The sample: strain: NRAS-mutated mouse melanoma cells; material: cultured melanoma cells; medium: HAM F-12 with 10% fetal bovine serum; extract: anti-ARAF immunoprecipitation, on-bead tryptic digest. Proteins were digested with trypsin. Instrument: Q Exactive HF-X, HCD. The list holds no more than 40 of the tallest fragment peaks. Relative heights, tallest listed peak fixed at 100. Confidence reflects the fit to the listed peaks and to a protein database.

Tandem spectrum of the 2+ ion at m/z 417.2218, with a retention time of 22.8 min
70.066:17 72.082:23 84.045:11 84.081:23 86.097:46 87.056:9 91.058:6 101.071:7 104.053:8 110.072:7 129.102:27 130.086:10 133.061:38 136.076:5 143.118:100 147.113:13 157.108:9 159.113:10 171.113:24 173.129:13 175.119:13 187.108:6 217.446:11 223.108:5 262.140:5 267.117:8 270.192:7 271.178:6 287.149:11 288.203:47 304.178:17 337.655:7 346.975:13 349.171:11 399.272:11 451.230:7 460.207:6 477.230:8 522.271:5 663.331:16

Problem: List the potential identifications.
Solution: GLSVQSDK
Assignment confidence: 99%

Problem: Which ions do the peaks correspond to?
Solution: 147.113: y1 | 262.140: y2 | 349.171: y3 | 477.230: y4 | 663.331: y6 | 171.113: b2 | 129.102: y1-H2O | 130.086: y1-NH3 | 460.207: y4-NH3 | 143.118: a2 | 159.113: int SV-CO | 187.108: int SV | 72.082: immonium V | 84.045: immonium Q-NH3 | 84.081: immonium K-NH3 | 86.097: immonium L/I | 101.071: immonium Q

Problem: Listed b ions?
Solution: b2.

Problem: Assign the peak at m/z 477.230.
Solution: At m/z 477.230 the ion is y4, which denotes the last 4 residues (QSDK), charge 1+.